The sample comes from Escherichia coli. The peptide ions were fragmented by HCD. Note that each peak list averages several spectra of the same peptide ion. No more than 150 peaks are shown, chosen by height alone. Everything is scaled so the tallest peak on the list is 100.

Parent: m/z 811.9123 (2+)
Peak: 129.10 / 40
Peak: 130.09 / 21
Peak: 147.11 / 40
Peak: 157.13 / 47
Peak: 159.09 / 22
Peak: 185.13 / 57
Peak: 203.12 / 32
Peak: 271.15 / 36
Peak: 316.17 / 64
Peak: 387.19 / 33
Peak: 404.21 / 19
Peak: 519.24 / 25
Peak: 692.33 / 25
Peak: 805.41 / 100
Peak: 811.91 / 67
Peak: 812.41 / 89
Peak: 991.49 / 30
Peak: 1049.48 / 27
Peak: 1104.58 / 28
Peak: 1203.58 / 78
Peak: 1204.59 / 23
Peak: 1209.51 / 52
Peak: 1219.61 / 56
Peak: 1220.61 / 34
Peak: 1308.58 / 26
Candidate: TRAYAEIWLDQEK
Posterior probability: 99%
Modified residues: none
Explained intensity: 59%
Bond coverage: 6 of 12
Species: Escherichia coli
Ions assigned:
| m/z | ion |
|---|---|
| 129.10 | y1-H2O |
| 130.09 | y1-NH3 |
| 147.11 | y1 |
| 159.09 | imm W |
| 387.19 | y3-NH3 |
| 404.21 | y3 |
| 519.24 | y4 |
| 692.33 | b6 |
| 805.41 | b7 |
| 811.91 | p 2+ |
| 812.41 | p 2+ isotope |
| 991.49 | b8 |
| 1104.58 | b9 |
| 1219.61 | b10 |
| 1220.61 | b10 isotope |